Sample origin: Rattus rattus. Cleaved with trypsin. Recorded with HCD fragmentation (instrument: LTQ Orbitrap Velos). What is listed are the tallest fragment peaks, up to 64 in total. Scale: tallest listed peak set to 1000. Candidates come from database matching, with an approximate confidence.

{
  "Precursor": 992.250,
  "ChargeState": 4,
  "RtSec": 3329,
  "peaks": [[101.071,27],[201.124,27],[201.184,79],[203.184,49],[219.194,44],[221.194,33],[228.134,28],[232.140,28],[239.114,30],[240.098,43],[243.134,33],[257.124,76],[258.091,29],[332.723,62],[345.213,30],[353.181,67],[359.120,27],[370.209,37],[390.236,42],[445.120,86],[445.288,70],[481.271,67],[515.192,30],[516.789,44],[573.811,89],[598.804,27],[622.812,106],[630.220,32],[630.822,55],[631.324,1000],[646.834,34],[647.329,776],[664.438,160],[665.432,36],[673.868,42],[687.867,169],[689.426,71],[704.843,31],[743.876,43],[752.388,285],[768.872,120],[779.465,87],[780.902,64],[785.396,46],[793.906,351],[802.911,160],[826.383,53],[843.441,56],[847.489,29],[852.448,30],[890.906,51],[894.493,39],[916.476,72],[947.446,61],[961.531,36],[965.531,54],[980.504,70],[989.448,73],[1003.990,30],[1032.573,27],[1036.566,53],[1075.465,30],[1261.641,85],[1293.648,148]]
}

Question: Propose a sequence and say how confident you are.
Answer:
1. (itraq8)-LRDSANANDIETVQQLLEDGADPC(cam)AADDK(itraq8)GR (confidence 99%)

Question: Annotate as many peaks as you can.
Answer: y2 at 232.14 | y3 at 664.44 | y3++ at 332.72 | y4 at 779.47 | y4++ at 390.24 | y5 at 894.49 | y6 at 965.53 | y7 at 1036.57 | y8++ at 598.80 | y9 at 1293.65 | y9++ at 647.33 | y10++ at 704.84 | y12++ at 768.87 | y13++ at 826.38 | y14++ at 890.91 | y15++ at 947.45 | y16++ at 1003.99 | b3 at 689.43 | b3++ at 345.21 | b5 at 847.49 | b6 at 961.53 | b6++ at 481.27 | b7 at 1032.57 | b7++ at 516.79 | b8++ at 573.81 | b9 at 1261.64 | b9++ at 631.32 | b10++ at 687.87 | b11++ at 752.39 | b12++ at 802.91 | b13++ at 852.45 | b14++ at 916.48 | b15++ at 980.50 | b9-NH3++ at 622.81 | b11-NH3++ at 743.88 | b12-H2O++ at 793.91 | b13-H2O++ at 843.44 | internal TV at 201.12 | internal VQ at 228.13 | internal IE at 243.13 | internal QQ at 257.12 | internal PC(cam) at 258.09 | internal DGAD at 359.12 | internal QQL at 370.21 | internal PC(cam)AAD at 515.19 | internal PC(cam)AADD at 630.22 | imm(Q) at 101.07 | y3 isotope at 665.43